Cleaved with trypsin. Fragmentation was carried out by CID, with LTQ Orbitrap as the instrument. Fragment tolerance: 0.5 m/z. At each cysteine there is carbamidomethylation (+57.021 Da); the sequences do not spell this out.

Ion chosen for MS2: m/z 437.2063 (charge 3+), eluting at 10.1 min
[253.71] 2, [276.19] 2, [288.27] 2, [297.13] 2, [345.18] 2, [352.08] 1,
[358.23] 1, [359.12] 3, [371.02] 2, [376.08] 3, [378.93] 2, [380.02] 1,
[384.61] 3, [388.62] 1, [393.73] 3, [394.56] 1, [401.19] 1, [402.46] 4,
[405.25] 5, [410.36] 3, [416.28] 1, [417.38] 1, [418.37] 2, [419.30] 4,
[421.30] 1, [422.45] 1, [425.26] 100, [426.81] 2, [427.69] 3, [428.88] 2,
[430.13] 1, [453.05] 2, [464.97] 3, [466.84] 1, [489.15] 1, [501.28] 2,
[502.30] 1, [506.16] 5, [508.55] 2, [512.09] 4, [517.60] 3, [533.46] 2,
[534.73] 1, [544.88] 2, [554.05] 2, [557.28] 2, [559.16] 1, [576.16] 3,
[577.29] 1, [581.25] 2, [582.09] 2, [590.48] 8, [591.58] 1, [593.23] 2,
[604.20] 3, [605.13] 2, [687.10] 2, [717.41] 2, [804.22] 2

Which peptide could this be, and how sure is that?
{"TSHVEYSTETR": 0.99}

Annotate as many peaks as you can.
253.71 (y4++); 359.12 (b6++); 378.93 (y6++); 405.25 (y3); 425.26 (b4); 506.16 (y4); 593.23 (y5)

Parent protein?
Elongation factor Tu (tuf, A0A2T5IP87), residues 65 to 75.